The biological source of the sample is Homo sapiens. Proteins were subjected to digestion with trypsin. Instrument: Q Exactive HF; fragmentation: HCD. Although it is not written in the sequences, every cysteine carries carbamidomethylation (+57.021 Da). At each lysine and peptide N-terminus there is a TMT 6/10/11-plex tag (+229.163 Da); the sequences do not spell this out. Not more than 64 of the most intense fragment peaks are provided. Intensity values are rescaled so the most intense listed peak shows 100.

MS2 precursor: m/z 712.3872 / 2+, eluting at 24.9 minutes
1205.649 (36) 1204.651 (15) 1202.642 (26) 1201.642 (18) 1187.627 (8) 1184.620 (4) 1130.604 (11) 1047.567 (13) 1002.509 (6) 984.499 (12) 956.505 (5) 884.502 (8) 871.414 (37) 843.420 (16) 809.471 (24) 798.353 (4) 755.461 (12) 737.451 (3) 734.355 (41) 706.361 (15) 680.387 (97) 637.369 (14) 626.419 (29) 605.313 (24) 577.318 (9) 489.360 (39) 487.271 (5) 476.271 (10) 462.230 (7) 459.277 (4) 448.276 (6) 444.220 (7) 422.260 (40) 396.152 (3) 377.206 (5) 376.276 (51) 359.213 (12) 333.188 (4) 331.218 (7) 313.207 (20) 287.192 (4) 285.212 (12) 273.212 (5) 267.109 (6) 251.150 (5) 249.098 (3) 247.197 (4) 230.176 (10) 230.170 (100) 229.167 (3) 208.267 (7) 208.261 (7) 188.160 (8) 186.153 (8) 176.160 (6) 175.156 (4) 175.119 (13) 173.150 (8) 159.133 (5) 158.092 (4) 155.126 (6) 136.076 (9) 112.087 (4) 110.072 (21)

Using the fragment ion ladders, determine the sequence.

The neutral mass of the precursor (m/z 712.3872, 2+) is 1422.760 Da.

y ladder as read from the C-terminus, with water plus a proton (19.018) as the base:
y1 376.276: +357.258 = K(+229.16)
y2 489.360: +113.084 = L/I
y3 626.419: +137.059 = H
y4 755.461: +129.042 = E
y5 884.502: +129.041 = E
y6 1047.567: +163.065 = Y
Delta mass, final y ion to intact peptide (MH+): 376.20 = M(+15.99) with the terminal +229.16

b series, read from the N-terminus, starting from a proton (1.007):
b1 377.206: +376.199 = M(+15.99) with the terminal +229.16
b ion 798.353: +421.147 = an open gap
From the final b ion to the full peptide (MH+, water subtracted): 607.40 = an open gap

Record: peptide M(ox)YEEHLK, matched; mass 1422.758 Da, calculated. The ladders do not distinguish L from I.

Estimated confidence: firm
Assignments: 110.072 is immonium H, 136.076 is immonium Y, 230.170 is tag ion, 376.276 is y1, 377.206 is b1, 476.271 is b2-CH4SO, 489.360 is y2, 605.313 is b3-CH4SO, 626.419 is y3, 680.387 is parent-CH4SO++, 734.355 is b4-CH4SO, 737.451 is y4-H2O, 755.461 is y4, 798.353 is b4, 871.414 is b5-CH4SO, 884.502 is y5, 984.499 is b6-CH4SO, 1047.567 is y6